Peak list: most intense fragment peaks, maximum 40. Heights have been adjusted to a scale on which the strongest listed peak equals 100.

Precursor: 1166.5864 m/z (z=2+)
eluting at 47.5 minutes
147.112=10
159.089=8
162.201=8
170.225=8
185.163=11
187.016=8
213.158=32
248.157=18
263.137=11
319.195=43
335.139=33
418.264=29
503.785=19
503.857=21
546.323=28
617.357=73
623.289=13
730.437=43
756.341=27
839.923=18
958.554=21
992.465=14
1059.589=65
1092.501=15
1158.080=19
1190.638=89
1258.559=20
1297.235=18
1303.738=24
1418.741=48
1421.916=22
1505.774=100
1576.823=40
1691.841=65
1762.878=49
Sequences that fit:
1. VLGQGDADASDLMTDILAQVATK: confident, 99%
Modifications: none | Formula: C98H166N26O37S | Share of listed intensity explained: 78% | Bond coverage: 17 of 22 | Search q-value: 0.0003 | Observed mass: 2331.158 Da
Ions assigned:
* 147.112 = y1
* 248.157 = y2
* 319.195 = y3
* 418.264 = y4
* 546.323 = y5
* 617.357 = y6
* 730.437 = y7
* 958.554 = y9
* 1059.589 = y10
* 1190.638 = y11
* 1303.738 = y12
* 1418.741 = y13
* 1505.774 = y14
* 1576.823 = y15
* 1691.841 = y16
* 1762.878 = y17
* 213.158 = b2
* 756.341 = b8
* 185.163 = a2
* 1158.080 = parent-NH3 2+

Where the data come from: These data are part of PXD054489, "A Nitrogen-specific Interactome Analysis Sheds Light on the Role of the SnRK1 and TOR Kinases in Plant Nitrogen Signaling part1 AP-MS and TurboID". Organism of origin: Arabidopsis thaliana. Experimental condition: strain: PSB-D cell culture; material: cell suspension culture cells. The sample was digested using trypsin. Analysis was carried out on Q Exactive.